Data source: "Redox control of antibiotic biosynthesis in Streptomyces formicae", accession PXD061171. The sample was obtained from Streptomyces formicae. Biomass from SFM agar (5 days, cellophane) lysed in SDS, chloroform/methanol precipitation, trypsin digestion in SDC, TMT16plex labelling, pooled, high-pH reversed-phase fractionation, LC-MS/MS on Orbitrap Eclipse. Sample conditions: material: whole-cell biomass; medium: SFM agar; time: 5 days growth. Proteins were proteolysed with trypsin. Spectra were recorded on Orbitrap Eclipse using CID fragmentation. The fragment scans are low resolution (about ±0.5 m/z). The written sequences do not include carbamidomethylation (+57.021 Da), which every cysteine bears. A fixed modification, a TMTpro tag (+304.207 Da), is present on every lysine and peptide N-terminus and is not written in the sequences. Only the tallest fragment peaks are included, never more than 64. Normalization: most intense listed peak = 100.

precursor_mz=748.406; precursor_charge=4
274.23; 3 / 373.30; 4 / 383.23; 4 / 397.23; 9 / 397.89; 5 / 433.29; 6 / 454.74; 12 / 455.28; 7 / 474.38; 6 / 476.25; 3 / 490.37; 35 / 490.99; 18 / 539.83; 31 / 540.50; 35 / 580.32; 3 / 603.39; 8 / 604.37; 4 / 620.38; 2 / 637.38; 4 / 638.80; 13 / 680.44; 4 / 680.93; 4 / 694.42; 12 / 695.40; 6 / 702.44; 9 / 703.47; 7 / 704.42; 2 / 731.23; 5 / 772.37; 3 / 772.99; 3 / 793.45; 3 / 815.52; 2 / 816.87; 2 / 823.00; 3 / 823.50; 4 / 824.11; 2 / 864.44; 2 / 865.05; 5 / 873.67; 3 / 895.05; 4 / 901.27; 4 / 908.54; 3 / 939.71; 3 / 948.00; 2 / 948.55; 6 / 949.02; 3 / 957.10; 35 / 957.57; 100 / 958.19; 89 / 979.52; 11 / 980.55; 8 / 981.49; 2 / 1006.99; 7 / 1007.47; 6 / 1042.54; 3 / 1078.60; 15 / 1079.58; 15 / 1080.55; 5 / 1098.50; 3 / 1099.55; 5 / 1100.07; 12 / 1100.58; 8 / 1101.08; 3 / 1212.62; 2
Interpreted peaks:
  274.23 y2
  373.30 y3
  474.38 y4
  603.39 y5
  702.44 y6
  815.52 y7
  957.10 y18++
  1100.07 y21++
  433.29 b1
  580.32 b2
  637.38 b3
  694.42 b4
  793.45 b5
  397.23 b5++
  454.74 b6++
  979.52 b7
  490.37 b7++
  1078.60 b8
  539.83 b8++
  823.00 b14++
  873.67 b15++
  620.38 b3-NH3
  604.37 y5 M+1
  695.40 b4 M+1
  980.55 b7 M+1
Top candidate: QFGGVDAVPIALATTDADEIVETVVR
Assignment confidence: 99%
Calculated monoisotopic mass: 2989.5933 Da
Explained intensity: 38%
Bond coverage: 16 of 25